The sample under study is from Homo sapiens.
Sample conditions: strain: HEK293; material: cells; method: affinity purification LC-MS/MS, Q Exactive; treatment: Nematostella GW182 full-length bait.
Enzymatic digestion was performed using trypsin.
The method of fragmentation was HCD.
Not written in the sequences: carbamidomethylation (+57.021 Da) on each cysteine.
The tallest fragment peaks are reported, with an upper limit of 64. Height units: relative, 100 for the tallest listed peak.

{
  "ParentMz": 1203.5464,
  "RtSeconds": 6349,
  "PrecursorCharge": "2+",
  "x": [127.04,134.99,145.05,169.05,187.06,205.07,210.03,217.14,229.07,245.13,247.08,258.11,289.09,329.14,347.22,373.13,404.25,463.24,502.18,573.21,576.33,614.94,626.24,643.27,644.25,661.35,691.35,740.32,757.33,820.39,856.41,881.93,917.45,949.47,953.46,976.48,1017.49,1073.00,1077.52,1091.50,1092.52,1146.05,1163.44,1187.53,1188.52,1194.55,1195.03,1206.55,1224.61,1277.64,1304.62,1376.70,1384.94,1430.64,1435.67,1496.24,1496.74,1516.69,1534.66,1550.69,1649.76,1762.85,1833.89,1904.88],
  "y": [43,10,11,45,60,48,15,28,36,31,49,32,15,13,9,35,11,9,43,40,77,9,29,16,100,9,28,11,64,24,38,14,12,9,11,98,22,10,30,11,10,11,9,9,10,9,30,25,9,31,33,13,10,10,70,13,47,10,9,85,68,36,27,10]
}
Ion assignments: 463.24 (y3), 576.33 (y4), 691.35 (y5), 820.39 (y6), 976.48 (y8), 1091.50 (y9), 1304.62 (y11), 1435.67 (y12), 1550.69 (y13), 1649.76 (y14), 1762.85 (y15), 881.93 (y15²⁺), 1833.89 (y16), 917.45 (y16²⁺), 1904.88 (y17), 1017.49 (y18²⁺), 1146.05 (y20²⁺), 373.13 (b3), 502.18 (b4), 573.21 (b5), 644.25 (b6), 757.33 (b7), 856.41 (b8), 1430.64 (b13), 1187.53 (y10-H2O), 1188.52 (y10-NH3), 1073.00 (y19-NH3²⁺), 626.24 (b6-H2O), 740.32 (b7-NH3), 1194.55 (precursor-H2O²⁺), 1195.03 (precursor-NH3²⁺), 258.11 (internal Q(+0.98)Q), 329.14 (internal QEA)
Peptide call: DQ(+0.98)QEAALVDMVNDGVEDLRCK (fair, 70%); DQQ(+0.98)EAALVDMVNDGVEDLRCK (speculative, 30%)
The site of the modification is ambiguous.
Source protein: Glutathione S-transferase P (GSTP1, P09211); Position in protein: 83-103; Species: Homo sapiens